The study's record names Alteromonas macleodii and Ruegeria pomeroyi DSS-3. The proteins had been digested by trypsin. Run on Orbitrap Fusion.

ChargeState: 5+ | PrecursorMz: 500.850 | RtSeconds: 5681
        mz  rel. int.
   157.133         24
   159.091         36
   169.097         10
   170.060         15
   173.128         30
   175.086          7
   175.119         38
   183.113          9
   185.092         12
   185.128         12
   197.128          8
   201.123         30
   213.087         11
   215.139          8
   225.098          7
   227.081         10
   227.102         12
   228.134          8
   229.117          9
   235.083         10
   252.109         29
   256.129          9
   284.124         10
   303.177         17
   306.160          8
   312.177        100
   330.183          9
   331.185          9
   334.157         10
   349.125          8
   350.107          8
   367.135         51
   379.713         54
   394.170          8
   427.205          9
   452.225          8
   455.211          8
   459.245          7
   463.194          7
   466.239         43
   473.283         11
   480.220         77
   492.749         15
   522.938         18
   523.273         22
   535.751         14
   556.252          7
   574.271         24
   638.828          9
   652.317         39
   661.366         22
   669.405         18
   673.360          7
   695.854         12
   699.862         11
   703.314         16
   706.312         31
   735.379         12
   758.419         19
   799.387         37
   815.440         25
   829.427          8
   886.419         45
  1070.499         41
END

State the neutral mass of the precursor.
The value is 2499.214 Da, the product of (m/z − 1.00728) and 5.

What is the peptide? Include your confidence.
NHDLPEIDPASLKPGENVFDHR
Match probability: 99%

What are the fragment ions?
y1 = 175.119; b2-NH3 = 235.083; b2 = 252.109; internal-PAS = 256.129; internal-DPA = 284.124; y2 = 312.177; b3-H2O = 349.125; b3-NH3 = 350.107; b3 = 367.135; y3 = 427.205; a4 = 452.225; internal-DLPE = 455.211; b4-NH3 = 463.194; b4 = 480.220; y14+++ = 522.938; y14+++ 13C = 523.273; y9++ = 535.751; y4 = 574.271; y12++ = 699.862; b6 = 706.312; y13++ = 735.379; y9 = 1070.499